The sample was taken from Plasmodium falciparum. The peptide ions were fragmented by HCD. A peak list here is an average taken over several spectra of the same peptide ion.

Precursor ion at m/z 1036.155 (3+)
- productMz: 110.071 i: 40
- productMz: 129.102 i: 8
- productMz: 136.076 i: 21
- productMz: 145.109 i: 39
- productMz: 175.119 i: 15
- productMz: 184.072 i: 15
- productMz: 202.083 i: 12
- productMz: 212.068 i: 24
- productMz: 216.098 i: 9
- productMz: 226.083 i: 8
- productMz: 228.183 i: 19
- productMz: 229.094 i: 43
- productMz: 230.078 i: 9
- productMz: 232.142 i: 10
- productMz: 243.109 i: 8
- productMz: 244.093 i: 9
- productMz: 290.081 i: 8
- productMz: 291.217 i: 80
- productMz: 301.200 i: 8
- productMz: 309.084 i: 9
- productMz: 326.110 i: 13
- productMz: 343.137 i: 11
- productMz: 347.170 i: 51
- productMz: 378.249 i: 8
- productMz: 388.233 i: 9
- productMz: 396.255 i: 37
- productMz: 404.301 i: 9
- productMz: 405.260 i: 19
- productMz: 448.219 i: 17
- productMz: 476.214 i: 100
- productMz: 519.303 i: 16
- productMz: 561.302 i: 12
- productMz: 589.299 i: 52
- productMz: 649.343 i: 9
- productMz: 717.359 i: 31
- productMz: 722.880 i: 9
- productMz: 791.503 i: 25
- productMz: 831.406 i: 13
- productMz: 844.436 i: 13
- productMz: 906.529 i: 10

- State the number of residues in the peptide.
  It contains 22 residues.

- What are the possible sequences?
  [+144.1021]-SDEIQNNNNSC[+57.0215]EIFNNYDK[+144.1021]NNK[+144.1021]
Match probability: 99%

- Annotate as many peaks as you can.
  b3 at 476.214; y1 at 291.217; b4 at 589.299; b2 at 347.170; internal NN at 229.094; whole tag at 145.109; y4^2 at 396.255; b5 at 717.359; y4 at 791.503; immonium Y at 136.076; y2 at 405.260; a3 at 448.219; y3 at 519.303; internal NS-18 at 184.072; b6 at 831.406; internal NS at 202.083; a4 at 561.302; internal NNN at 343.137; y5 at 906.529; b1 at 232.142; y9^2 at 722.880; y8^2 at 649.343; y2-17 at 388.233; internal QN at 243.109; internal C[+57.0215]E at 290.081

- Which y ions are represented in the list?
  y1, y2, y3, y4, y5, y8 and y9.